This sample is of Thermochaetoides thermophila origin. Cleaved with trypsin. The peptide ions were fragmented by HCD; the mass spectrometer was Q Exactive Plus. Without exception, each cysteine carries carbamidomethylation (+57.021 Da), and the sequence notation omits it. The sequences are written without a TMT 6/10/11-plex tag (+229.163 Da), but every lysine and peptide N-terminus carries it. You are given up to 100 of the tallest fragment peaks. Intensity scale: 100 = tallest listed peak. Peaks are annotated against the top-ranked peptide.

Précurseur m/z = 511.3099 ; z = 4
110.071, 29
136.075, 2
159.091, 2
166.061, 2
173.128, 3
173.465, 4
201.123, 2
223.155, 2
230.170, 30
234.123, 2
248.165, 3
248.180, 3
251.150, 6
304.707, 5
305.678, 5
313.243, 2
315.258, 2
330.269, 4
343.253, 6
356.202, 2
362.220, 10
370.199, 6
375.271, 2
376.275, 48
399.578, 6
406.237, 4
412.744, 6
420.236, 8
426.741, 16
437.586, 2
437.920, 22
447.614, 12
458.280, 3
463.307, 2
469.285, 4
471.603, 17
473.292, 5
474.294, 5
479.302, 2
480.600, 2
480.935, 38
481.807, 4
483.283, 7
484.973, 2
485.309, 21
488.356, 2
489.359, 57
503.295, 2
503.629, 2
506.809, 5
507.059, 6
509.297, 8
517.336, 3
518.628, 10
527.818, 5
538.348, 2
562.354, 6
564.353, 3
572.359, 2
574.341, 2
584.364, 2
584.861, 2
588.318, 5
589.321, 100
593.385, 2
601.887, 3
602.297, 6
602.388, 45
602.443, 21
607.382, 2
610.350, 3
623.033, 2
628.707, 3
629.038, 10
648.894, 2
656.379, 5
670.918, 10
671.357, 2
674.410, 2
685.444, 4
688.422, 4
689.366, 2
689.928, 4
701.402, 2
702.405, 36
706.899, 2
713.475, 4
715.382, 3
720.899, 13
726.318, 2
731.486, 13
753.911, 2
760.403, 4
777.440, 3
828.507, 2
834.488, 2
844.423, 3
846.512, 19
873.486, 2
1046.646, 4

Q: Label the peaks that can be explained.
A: [(376.275, "y1"), (489.359, "y2"), (602.443, "y3"), (731.486, "y4"), (846.512, "y5"), (602.388, "y6(2+)"), (670.918, "y7(2+)"), (447.614, "y7(3+)"), (485.309, "y8(3+)"), (343.253, "b1"), (474.294, "b2"), (589.321, "b3"), (702.405, "b4"), (420.236, "b5(2+)"), (399.578, "b6(3+)"), (656.379, "b7(2+)"), (437.920, "b7(3+)"), (720.899, "b8(2+)"), (480.935, "b8(3+)"), (777.440, "b9(2+)"), (518.628, "b9(3+)"), (713.475, "y4-H2O"), (828.507, "y5-H2O"), (593.385, "y6-H2O(2+)"), (315.258, "a1"), (674.410, "a4"), (506.809, "parent-H2O(4+)"), (507.059, "parent-NH3(4+)"), (223.155, "int. LH-CO"), (251.150, "int. LH"), (473.292, "int. KD"), (610.350, "int. HKD"), (110.071, "imm H"), (230.170, "cleaved tag")]

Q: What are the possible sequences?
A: LMDLHKDEIIK - 99%

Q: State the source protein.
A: alcohol O-acetyltransferase (CTHT_0066490, G0SGI9, Chaetomium thermophilum), residues 262 to 272.